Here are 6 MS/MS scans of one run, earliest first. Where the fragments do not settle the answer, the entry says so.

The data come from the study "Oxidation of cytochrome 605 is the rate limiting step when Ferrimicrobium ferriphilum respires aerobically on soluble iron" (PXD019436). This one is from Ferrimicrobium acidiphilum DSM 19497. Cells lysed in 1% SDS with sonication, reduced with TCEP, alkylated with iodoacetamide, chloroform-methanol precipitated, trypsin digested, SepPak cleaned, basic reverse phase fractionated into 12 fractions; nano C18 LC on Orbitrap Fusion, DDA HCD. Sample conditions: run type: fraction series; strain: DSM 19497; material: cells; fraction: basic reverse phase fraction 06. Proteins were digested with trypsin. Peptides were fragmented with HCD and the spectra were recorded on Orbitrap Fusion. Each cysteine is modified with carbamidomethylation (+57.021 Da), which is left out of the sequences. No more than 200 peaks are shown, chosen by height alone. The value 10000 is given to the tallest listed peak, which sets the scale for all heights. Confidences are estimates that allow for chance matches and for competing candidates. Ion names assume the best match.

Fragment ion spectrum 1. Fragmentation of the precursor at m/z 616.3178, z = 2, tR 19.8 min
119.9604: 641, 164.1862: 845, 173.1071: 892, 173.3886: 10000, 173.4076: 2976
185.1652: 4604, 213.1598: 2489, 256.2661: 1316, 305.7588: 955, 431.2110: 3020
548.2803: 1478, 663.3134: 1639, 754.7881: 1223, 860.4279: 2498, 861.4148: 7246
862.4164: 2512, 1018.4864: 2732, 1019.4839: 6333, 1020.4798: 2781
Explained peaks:
548.2803 → y5
663.3134 → y6 +N(deam)
861.4148 → y8 +PT
431.2110 → y8(2+)
1019.4839 → y10 +SA
213.1598 → b2 +LV
185.1652 → a2
862.4164 → y8 M+1
1020.4798 → y10 M+1
Likeliest peptide: LVSAPTN(deam)TGTNR
Chance of being right: 0.85
Modified residues: deamidation on N7
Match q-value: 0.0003
Residues the ladder does not order: L1-V2, S3-A4, P5-T6, T8-R12

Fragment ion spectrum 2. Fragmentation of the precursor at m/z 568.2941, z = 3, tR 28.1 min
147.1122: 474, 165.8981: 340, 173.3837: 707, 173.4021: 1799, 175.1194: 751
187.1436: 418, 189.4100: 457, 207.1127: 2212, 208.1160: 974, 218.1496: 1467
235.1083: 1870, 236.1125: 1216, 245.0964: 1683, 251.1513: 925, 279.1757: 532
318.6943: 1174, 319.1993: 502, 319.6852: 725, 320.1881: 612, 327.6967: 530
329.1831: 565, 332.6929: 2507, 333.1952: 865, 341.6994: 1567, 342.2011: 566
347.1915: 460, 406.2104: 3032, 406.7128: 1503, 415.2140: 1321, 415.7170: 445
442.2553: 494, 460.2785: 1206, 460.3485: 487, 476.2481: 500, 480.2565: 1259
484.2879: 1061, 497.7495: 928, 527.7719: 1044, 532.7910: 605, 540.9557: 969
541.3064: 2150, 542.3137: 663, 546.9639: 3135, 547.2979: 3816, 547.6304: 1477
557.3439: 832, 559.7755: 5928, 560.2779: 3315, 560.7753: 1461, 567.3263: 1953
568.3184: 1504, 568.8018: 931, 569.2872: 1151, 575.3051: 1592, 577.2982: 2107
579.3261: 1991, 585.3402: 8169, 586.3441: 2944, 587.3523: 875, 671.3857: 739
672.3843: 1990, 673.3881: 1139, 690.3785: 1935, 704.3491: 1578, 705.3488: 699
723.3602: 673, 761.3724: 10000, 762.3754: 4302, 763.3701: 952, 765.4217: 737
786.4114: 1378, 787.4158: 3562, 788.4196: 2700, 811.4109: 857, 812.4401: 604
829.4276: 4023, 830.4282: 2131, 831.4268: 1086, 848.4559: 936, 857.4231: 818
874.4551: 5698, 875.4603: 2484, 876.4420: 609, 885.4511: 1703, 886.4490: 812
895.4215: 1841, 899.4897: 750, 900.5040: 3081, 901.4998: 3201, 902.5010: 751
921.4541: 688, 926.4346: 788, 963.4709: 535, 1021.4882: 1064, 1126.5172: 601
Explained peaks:
147.1122 → y1 +K
218.1496 → y2 +A
347.1915 → y3 +E
460.2785 → y4 +I
575.3051 → y5 +D
704.3491 → y6 +Q(deam)
761.3724 → y7 +G
874.4551 → y8 +I
1021.4882 → y9 +M(ox)
559.7755 → y10(2+) +P
484.2879 → b4
585.3402 → b5 +T
341.6994 → b6(2+) +P
829.4276 → b7 +M(ox)
415.2140 → b7(2+)
329.1831 → y3-H2O
857.4231 → y8-NH3
332.6929 → b6-H2O(2+)
811.4109 → b7-H2O
406.2104 → b7-H2O(2+)
557.3439 → a5
546.9639 → parent-CH4SO(3+)
245.0964 → internal PM(ox)
333.1952 → b6-H2O(2+) M+1
342.2011 → b6(2+) M+1
406.7128 → b7-H2O(2+) M+1
415.7170 → b7(2+) M+1
547.2979 → parent-CH4SO(3+) M+1
547.6304 → parent-CH4SO(3+) M+2
560.2779 → y10(2+) M+1
560.7753 → y10(2+) M+2
586.3441 → b5 M+1
587.3523 → b5 M+2
705.3488 → y6 M+1
762.3754 → y7 M+1
830.4282 → b7 M+1
831.4268 → b7 M+2
875.4603 → y8 M+1
Likeliest peptide: VRDLTPM(ox)IGQ(deam)DIEAK
Chance of being right: 0.98
Modified residues: oxidation on M7 and deamidation on Q10
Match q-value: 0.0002
Residues the ladder does not order: V1-L4

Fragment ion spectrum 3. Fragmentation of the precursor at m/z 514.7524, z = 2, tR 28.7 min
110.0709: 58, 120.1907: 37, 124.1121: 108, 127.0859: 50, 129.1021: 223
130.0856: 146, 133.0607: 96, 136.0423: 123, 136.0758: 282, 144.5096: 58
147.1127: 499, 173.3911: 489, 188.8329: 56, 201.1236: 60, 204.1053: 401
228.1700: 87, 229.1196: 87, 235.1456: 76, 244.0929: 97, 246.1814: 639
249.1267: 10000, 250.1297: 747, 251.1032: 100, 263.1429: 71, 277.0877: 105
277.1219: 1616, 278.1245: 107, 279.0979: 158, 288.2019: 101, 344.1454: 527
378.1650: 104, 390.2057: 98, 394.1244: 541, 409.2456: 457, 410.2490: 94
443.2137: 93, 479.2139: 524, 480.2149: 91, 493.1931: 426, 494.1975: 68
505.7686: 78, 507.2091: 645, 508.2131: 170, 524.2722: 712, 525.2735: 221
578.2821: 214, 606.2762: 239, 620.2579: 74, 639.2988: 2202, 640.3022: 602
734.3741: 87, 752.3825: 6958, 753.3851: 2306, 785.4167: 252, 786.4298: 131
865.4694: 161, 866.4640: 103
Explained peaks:
147.1127 → y1 +K
246.1814 → y2 +V
409.2456 → y3 +Y
524.2722 → y4 +D
639.2988 → y5 +D
752.3825 → y6 +I
865.4694 → y7 +I
277.1219 → b2 +M(diox)I
390.2057 → b3 +I
620.2579 → b5 +DD
129.1021 → y1-H2O
130.0856 → y1-NH3
228.1700 → y2-H2O
734.3741 → y6-H2O
136.0423 → a1
249.1267 → a2
201.1236 → internal ID-CO
229.1196 → internal ID
251.1032 → internal DY-CO
279.0979 → internal DY
344.1454 → internal IDD
378.1650 → internal DYV
394.1244 → internal DDY
493.1931 → internal DDYV
507.2091 → internal IDDY
136.0758 → immonium Y
250.1297 → a2 M+1
278.1245 → b2 M+1
410.2490 → y3 M+1
494.1975 → internal DDYV M+1
508.2131 → internal IDDY M+1
525.2735 → y4 M+1
640.3022 → y5 M+1
753.3851 → y6 M+1
Likeliest peptide: M(diox)IIDDYVK
Chance of being right: 0.90
Modified residues: dioxidation on M1
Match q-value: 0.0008
Residues the ladder does not order: none

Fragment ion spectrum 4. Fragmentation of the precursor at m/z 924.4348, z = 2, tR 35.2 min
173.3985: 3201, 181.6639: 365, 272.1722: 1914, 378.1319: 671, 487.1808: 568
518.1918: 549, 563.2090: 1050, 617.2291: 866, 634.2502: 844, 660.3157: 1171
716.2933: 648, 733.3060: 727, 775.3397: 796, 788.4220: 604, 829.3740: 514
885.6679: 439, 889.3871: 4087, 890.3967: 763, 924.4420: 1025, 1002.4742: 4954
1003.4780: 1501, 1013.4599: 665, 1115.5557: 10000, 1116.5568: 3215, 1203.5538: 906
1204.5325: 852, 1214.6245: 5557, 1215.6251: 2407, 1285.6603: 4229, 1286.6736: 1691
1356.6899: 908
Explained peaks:
272.1722 → y2 +PR
660.3157 → y5 +QMQ(deam)
775.3397 → y6 +D
889.3871 → y7 +N
1002.4742 → y8 +I
1115.5557 → y9 +L
1214.6245 → y10 +V
1285.6603 → y11 +A
1356.6899 → y12 +A
378.1319 → b3 +FDD
563.2090 → b5 +NA
634.2502 → b6 +A
617.2291 → b6-NH3
716.2933 → b7-NH3
829.3740 → b8-NH3
924.4420 → parent(2+)
890.3967 → y7 M+1
1003.4780 → y8 M+1
1116.5568 → y9 M+1
1215.6251 → y10 M+1
1286.6736 → y11 M+1
Likeliest peptide: FDDNAAVLINDQMQ(deam)PR
Chance of being right: 0.55
Close rivals: FDDNAAVLINDQ(deam)MQPR (0.45)
Same sequence; the site is what is uncertain.

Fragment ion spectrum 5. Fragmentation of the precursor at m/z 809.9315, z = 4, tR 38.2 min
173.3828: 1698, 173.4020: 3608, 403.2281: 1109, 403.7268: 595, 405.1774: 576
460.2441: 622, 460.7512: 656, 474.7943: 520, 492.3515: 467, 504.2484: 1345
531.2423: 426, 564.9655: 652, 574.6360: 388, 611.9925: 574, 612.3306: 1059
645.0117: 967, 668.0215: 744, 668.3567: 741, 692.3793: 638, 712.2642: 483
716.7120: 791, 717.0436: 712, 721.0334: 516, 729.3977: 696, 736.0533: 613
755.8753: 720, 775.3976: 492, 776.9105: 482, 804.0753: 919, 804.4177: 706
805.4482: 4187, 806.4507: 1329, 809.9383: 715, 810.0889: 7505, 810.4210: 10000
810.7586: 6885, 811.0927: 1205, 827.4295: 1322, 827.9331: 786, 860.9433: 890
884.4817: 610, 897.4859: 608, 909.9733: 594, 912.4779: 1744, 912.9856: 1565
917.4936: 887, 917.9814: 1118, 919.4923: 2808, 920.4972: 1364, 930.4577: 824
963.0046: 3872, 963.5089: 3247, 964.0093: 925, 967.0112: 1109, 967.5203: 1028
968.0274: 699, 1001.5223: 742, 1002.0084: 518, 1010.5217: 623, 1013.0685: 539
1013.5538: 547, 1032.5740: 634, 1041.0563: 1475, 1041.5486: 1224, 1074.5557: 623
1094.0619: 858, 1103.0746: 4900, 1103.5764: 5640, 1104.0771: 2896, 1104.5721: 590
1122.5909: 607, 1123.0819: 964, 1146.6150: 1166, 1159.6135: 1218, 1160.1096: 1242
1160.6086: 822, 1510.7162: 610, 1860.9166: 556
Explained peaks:
805.4482 → y7
403.2281 → y7(2+)
919.4923 → y8 +N
460.2441 → y8(2+)
1032.5740 → y9 +I
1146.6150 → y11 +GG
1510.7162 → b12
755.8753 → b12(2+)
504.2484 → b12(3+)
860.9433 → b14(2+) +PI
917.4936 → b15(2+) +L
611.9925 → b15(3+)
967.0112 → b16(2+) +V
645.0117 → b16(3+)
1010.5217 → b17(2+) +S
1074.5557 → b19(2+) +AG
716.7120 → b19(3+)
1103.0746 → b20(2+) +G
1159.6135 → b21(2+) +I
1001.5223 → b17-H2O(2+)
1002.0084 → b17-NH3(2+)
1094.0619 → b20-H2O(2+)
403.7268 → y7(2+) M+1
612.3306 → b15(3+) M+1
717.0436 → b19(3+) M+1
806.4507 → y7 M+1
920.4972 → y8 M+1
967.5203 → b16(2+) M+1
968.0274 → b16(2+) M+2
1103.5764 → b20(2+) M+1
1104.0771 → b20(2+) M+2
1104.5721 → b20(2+) M+3
1160.1096 → b21(2+) M+1
1160.6086 → b21(2+) M+2
Likeliest peptide: W(ox)VDWHVVHQLGHPILVSAGGINPDIYAVK
Chance of being right: 0.20
Close rivals: WVDW(ox)HVVHQLGHPILVSAGGINPDIYAVK (0.10)
Same sequence; the site is what is uncertain.

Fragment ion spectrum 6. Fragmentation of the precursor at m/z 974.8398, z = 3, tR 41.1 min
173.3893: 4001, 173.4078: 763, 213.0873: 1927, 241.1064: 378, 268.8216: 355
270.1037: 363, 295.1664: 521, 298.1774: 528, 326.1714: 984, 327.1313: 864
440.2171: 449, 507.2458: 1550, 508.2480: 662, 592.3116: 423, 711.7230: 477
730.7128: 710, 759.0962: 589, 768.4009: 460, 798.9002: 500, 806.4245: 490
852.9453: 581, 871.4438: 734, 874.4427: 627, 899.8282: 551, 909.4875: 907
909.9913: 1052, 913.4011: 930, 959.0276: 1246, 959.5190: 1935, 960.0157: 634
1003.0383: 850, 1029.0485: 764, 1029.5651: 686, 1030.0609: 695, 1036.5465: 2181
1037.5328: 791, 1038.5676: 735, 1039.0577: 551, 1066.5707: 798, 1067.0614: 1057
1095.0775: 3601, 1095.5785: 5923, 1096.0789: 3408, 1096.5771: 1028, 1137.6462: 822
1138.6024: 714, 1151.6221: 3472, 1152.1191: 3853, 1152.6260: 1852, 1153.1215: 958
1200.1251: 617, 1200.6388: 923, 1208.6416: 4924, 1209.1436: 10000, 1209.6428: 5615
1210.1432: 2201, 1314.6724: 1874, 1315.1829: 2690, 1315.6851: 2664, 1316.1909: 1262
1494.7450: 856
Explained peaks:
295.1664 → y2 +IY
507.2458 → y4 +PD
1494.7450 → b12
852.9453 → b14(2+) +PI
909.4875 → b15(2+) +L
959.0276 → b16(2+) +V
1066.5707 → b19(2+) +SAG
1095.0775 → b20(2+) +G
1151.6221 → b21(2+) +I
1208.6416 → b22(2+) +N
1314.6724 → b24(2+) +PD
1029.0485 → b18-H2O(2+)
1200.1251 → b22-NH3(2+)
326.1714 → internal PDI
327.1313 → internal NPD
440.2171 → internal INPD
508.2480 → y4 M+1
909.9913 → b15(2+) M+1
1095.5785 → b20(2+) M+1
1096.0789 → b20(2+) M+2
1096.5771 → b20(2+) M+3
1152.1191 → b21(2+) M+1
1152.6260 → b21(2+) M+2
1153.1215 → b21(2+) M+3
1209.1436 → b22(2+) M+1
1209.6428 → b22(2+) M+2
1210.1432 → b22(2+) M+3
1315.1829 → b24(2+) M+1
1315.6851 → b24(2+) M+2
1316.1909 → b24(2+) M+3
Likeliest peptide: WVDWHVVHQLGHPILVSAGGINPDIY
Chance of being right: 0.90
Modified residues: none
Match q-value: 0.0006
Residues the ladder does not order: W1-H12, P13-I14, S17-G19, P23-D24, I25-Y26